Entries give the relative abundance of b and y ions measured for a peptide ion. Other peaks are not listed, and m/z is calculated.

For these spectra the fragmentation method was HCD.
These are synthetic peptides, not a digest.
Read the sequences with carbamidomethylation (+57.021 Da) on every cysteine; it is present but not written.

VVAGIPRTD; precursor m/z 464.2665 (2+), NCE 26
199.14, 27 (b2)
270.18, 3 (b3)
327.20, 4 (b4)
414.73, 1 (y8++)
440.29, 1 (b5)
488.25, 26 (y4)
601.33, 2 (y5)
658.35, 19 (y6)
729.39, 100 (y7)
828.46, 5 (y8)

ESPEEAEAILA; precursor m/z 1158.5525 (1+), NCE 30
203.14, 8 (y2)
443.18, 21 (b4)
572.22, 16 (b5)
643.26, 44 (b6)
772.30, 31 (b7)
843.34, 100 (b8)
956.42, 31 (b9)

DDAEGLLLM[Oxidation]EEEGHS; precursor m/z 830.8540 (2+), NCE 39
106.05, 3 (y1)
231.06, 100 (b2)
243.11, 40 (y2)
300.13, 31 (y3)
302.10, 32 (b3)
429.17, 24 (y4)
431.14, 5 (b4)
488.16, 15 (b5)
558.22, 13 (y5)
601.25, 7 (b6)
687.26, 15 (y6)
714.33, 4 (b7)
778.33, 6 (b14++)
834.29, 12 (y7)
947.38, 12 (y8)
1060.46, 5 (y9)

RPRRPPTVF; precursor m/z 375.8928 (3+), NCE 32
166.09, 100 (y1)
205.63, 3 (b3++)
254.16, 11 (b2)
265.15, 8 (y2)
283.69, 14 (b4++)
380.74, 5 (b6++)
431.26, 19 (b7++)
480.80, 16 (b8++)
485.29, 8 (y8++)
560.31, 20 (y5)
716.41, 3 (y6)

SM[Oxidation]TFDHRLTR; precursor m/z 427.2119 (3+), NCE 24
175.12, 2 (y1)
235.07, 11 (b2)
336.12, 3 (b3)
341.71, 95 (y5++)
389.25, 1 (y3)
399.22, 5 (y6++)
472.76, 17 (y7++)
523.28, 100 (y8++)
596.80, 6 (y9++)
598.22, 2 (b5)

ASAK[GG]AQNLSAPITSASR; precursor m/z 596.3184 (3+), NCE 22
159.08, 3 (b2)
333.19, 2 (y3)
366.21, 79 (y7++)
393.20, 5 (b7++)
401.72, 14 (y8++)
420.22, 5 (y4)
445.24, 1 (y9++)
449.74, 14 (b8++)
472.25, 4 (b4)
493.26, 10 (b9++)
501.78, 1 (y10++)
521.27, 18 (y5)
528.78, 12 (b10++)
543.29, 3 (b5)
577.30, 3 (b11++)
622.83, 2 (y12++)
633.84, 1 (b12++)
634.35, 7 (y6)
658.35, 1 (y13++)
671.35, 6 (b6)
684.37, 2 (b13++)
731.40, 100 (y7)
779.42, 3 (y14++)
785.39, 11 (b7)
802.44, 17 (y8)
814.94, 5 (y15++)
889.47, 39 (y9)
898.47, 6 (b8)
985.51, 7 (b9)
1002.56, 1 (y10)
1056.54, 28 (b10)

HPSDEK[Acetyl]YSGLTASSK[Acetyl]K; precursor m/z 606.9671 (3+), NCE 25
147.11, 4 (y1)
235.12, 6 (b2)
332.19, 11 (y6++)
368.67, 22 (b6++)
388.73, 3 (y7++)
404.25, 10 (y3)
417.24, 3 (y8++)
450.20, 22 (b7++)
460.76, 6 (y9++)
491.28, 46 (y4)
493.71, 16 (b8++)
522.23, 9 (b9++)
562.32, 52 (y5)
578.77, 12 (b10++)
629.29, 18 (b11++)
663.37, 100 (y6)
736.33, 44 (b6)
776.45, 10 (y7)
833.47, 40 (y8)
899.39, 27 (b7)
920.50, 27 (y9)
986.42, 10 (b8)
1043.44, 52 (b9)
1156.53, 9 (b10)

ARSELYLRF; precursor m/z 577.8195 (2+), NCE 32
166.09, 76 (y1)
228.15, 14 (b2)
322.19, 8 (y2)
435.27, 8 (y3)
444.22, 22 (b4)
495.28, 52 (b8++)
542.30, 7 (y8++)
557.30, 31 (b5)
598.33, 25 (y4)
711.42, 38 (y5)
720.37, 67 (b6)
833.45, 36 (b7)
840.46, 19 (y6)
927.49, 100 (y7)

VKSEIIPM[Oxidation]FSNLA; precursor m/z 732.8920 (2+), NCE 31
203.14, 16 (y2)
228.17, 21 (b2)
315.20, 4 (b3)
317.18, 2 (y3)
404.21, 2 (y4)
444.25, 11 (b4)
457.75, 8 (b8++)
531.29, 4 (b9++)
551.28, 5 (y5)
557.33, 35 (b5)
631.83, 7 (b11++)
670.41, 100 (b6)
688.37, 11 (b12++)
767.47, 2 (b7)
795.37, 90 (y7)
908.45, 9 (y8)
914.50, 10 (b8)
1061.57, 8 (b9)
1148.60, 8 (b10)
1262.64, 13 (b11)

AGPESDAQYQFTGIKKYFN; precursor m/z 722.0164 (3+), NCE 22
133.06, 14 (y1)
226.12, 7 (b3)
355.16, 21 (b4)
442.19, 7 (b5)
704.87, 14 (y11++)
768.90, 21 (y12++)
804.41, 36 (y13++)
861.93, 50 (y14++)
905.44, 100 (y15++)
969.97, 29 (y16++)
1018.49, 21 (y17++)